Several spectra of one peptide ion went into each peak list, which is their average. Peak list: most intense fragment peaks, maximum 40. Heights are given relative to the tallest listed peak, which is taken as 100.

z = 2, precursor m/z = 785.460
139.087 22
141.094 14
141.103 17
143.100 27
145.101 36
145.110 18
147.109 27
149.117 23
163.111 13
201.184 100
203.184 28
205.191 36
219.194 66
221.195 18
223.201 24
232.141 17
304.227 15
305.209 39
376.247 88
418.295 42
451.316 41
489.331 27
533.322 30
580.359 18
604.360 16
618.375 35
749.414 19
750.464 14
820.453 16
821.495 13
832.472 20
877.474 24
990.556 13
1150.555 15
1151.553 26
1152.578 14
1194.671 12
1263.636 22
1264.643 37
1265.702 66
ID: [+304.2054]-AIEMAGIEK[+304.2054]
Confidence: firm, 99%
Mods: an iTRAQ 8-plex tag on the N-terminus and an iTRAQ 8-plex tag on K9 | Bonds covered: 8 of 8 | Protein: Beta-ketoacyl-[acyl-carrier-protein] synthase III (fabH, P0A6R0) | Organism: Escherichia coli
Peak annotations:
305.21 → intact tag
376.25 → b1+
451.32 → y1+
489.33 → b2+
580.36 → y2+
618.38 → b3+
749.41 → b4+
750.46 → y4+
820.45 → b5+
821.50 → y5+
877.47 → b6+
990.56 → b7+
1194.67 → y8+

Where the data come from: Sample organism: Escherichia coli. Ion dissociation was performed by HCD.